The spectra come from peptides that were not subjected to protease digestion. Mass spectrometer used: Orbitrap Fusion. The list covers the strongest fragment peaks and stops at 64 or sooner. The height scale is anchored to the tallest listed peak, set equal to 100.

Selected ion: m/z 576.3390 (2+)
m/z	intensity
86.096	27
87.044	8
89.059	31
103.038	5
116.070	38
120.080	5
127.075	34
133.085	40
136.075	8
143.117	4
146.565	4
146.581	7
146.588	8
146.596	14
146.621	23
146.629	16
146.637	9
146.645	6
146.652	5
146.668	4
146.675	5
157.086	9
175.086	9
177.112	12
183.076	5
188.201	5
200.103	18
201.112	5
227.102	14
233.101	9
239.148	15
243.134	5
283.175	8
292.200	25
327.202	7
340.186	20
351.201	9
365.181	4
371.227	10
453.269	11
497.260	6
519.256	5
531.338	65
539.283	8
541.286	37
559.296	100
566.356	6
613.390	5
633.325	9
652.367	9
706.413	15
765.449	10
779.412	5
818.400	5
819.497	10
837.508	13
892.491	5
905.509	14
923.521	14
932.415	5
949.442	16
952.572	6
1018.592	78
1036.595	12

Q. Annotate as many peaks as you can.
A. 86.096 [imm(L/I)]; 116.070 [y1]; 183.076 [b2-NH3]; 200.103 [b2]; 340.186 [PEI internal]; 453.269 [PEIL internal]; 539.283 [b5]; 566.356 [PEILI internal]; 613.390 [y6]; 652.367 [b6]; 765.449 [b7]; 837.508 [y8-H2O]; 905.509 [b9-H2O]; 923.521 [b9]; 952.572 [y9]; 1018.592 [b10-H2O]; 1036.595 [b10]

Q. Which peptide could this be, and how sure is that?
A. AQPEILIGTIP (confident)

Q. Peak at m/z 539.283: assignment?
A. It is b5 at m/z 539.283: the first 5 residues (AQPEI), charge 1+.

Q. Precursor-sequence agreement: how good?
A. By calculation the m/z is 576.3372, which means an error of +3.2 ppm.

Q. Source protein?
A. Enoyl-CoA hydratase, mitochondrial (ECHS1, P30084), residues 161 to 171.

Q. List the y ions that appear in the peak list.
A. y1, y6 and y9.